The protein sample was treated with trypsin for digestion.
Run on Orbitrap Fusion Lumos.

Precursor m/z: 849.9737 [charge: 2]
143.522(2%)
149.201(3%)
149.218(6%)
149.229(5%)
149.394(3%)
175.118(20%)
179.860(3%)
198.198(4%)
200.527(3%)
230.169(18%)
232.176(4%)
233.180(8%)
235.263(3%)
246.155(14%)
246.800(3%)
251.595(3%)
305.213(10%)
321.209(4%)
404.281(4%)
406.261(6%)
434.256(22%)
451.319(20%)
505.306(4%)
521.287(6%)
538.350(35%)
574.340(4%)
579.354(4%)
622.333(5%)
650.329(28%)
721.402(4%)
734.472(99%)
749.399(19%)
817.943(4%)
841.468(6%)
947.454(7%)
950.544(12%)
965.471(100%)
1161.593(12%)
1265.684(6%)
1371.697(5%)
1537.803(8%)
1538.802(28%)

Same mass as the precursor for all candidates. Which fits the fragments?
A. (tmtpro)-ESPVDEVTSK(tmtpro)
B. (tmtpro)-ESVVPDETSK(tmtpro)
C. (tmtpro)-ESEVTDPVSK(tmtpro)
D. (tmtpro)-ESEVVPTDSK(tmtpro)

(tmtpro)-ESEVTDPVSK(tmtpro) (C). Match counts for b and y ions: 6 for A, 6 for B, 11 for C and 9 for D.

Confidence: 99%
Peak identities: 305.213 cleaved tag; 406.261 a1; 434.256 b1; 451.319 y1; 521.287 b2; 538.350 y2; 622.333 a3; 650.329 b3; 721.402 a4; 734.472 y4; 749.399 b4; 947.454 b6-H2O; 950.544 y6; 965.471 b6; 1161.593 b8; 1265.684 y9